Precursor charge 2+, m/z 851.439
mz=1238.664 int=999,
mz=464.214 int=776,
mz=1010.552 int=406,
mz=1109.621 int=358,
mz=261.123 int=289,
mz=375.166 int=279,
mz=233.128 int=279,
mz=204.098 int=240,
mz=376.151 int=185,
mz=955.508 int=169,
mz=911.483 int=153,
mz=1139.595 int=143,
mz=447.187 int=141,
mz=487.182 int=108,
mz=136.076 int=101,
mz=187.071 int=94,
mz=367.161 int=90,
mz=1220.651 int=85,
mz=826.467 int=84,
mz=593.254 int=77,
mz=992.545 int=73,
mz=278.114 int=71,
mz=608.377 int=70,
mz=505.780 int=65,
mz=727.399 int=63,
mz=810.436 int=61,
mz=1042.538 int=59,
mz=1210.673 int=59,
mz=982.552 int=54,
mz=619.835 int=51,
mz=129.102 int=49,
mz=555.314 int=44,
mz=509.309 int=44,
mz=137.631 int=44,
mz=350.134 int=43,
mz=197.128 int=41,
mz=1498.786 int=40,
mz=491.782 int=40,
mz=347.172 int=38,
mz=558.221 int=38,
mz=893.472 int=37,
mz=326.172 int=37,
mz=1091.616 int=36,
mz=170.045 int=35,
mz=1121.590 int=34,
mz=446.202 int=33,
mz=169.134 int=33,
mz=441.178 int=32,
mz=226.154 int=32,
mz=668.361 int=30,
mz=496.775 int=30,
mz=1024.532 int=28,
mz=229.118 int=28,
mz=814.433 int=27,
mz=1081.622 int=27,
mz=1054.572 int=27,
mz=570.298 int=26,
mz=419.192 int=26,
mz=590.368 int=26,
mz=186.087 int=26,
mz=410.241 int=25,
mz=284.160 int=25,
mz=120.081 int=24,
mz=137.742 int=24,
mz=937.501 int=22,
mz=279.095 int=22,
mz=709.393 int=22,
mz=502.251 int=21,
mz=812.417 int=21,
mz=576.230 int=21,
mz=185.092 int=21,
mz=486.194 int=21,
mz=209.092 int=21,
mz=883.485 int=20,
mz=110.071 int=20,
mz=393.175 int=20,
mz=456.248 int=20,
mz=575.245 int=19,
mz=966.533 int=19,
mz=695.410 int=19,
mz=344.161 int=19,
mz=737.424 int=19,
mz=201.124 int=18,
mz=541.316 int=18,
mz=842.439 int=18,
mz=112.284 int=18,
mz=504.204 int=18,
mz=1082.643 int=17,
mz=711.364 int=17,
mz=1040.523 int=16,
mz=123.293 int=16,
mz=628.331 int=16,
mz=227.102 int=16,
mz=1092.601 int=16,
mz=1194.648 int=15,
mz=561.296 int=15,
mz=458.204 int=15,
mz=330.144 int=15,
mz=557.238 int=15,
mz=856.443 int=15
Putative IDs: {"VPSPKVSDTVVEPYNA": "99%"}
Formula: C76H120N18O26; Theoretical neutral mass: 1700.8621 Da; Residues whose order the peaks leave open: V1-P2, P4-K5, N15-A16
Peak labels: 136.076 -> immonium Y, 169.134 -> a(2), 185.092 -> internal-PS, 186.087 -> y(2)-H2O, 187.071 -> y(2)-NH3, 197.128 -> b(2), 201.124 -> internal-TV, 204.098 -> y(2), 209.092 -> internal-EP-H2O, 226.154 -> internal-PK, 227.102 -> internal-EP, 229.118 -> internal-VE, 233.128 -> internal-PY-CO, 261.123 -> internal-PY, 278.114 -> internal-YN, 284.160 -> b(3), 326.172 -> internal-VEP, 350.134 -> y(3)-NH3, 367.161 -> y(3), 375.166 -> internal-PYN, 410.241 -> internal-PSPK, 446.202 -> y(4)-H2O, 447.187 -> y(4)-NH3, 456.248 -> b(9)++, 464.214 -> y(4), 496.775 -> b(10)-H2O++, 505.780 -> b(10)++, 509.309 -> b(5), 555.314 -> b(11)++, 575.245 -> y(5)-H2O, 576.230 -> y(5)-NH3, 590.368 -> b(6)-H2O, 593.254 -> y(5), 608.377 -> b(6), 619.835 -> b(12)++, 628.331 -> internal-PKVSDT, 668.361 -> b(13)++, 695.410 -> b(7), 810.436 -> b(8), 842.439 -> p-H2O++, 883.485 -> a(9), 893.472 -> b(9)-H2O, 911.483 -> b(9), 982.552 -> a(10), 992.545 -> b(10)-H2O, 1010.552 -> b(10), 1081.622 -> a(11), 1091.616 -> b(11)-H2O, 1092.601 -> b(11)-NH3, 1109.621 -> b(11), 1210.673 -> a(12), 1220.651 -> b(12)-H2O, 1238.664 -> b(12), 1498.786 -> b(14)

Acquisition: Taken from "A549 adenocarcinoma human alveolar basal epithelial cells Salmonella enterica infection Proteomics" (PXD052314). Species listed for the study: Escherichia coli and Homo sapiens. Recorded for this sample: strain: A549; material: cells. These peptides were analyzed without prior protease digestion. The instrument in this experiment was Orbitrap Exploris 480; ions were fragmented by HCD.